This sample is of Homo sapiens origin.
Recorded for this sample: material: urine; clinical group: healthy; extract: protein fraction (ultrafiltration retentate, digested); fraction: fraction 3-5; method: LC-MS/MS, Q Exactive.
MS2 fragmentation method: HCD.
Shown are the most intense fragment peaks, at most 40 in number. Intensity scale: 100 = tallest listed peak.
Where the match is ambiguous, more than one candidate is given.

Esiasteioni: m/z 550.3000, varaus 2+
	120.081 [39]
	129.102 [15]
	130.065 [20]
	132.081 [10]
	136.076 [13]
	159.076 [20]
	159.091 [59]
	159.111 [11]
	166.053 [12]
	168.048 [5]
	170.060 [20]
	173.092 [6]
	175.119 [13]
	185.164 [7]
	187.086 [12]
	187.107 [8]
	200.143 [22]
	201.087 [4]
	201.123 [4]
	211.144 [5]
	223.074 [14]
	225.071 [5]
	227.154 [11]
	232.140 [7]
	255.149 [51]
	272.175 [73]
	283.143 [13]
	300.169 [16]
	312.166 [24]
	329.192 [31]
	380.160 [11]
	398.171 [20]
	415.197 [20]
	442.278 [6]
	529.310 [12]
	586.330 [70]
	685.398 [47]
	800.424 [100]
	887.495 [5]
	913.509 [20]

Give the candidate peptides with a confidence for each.
WLDVGSIPGR
Certainty: 99%
Not ruled out: none in contention

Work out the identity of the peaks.
800.42: y8; 272.18: a2; 586.33: y6; 159.09: imm(W); 685.40: y7; 329.19: y3; 312.17: y3-NH3; 913.51: y9; 415.20: b3; 300.17: b2; 175.12: y1; 529.31: y5; 232.14: y2; 442.28: y4; 211.14: IP internal; 201.12: SI internal

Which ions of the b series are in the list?
b2 and b3.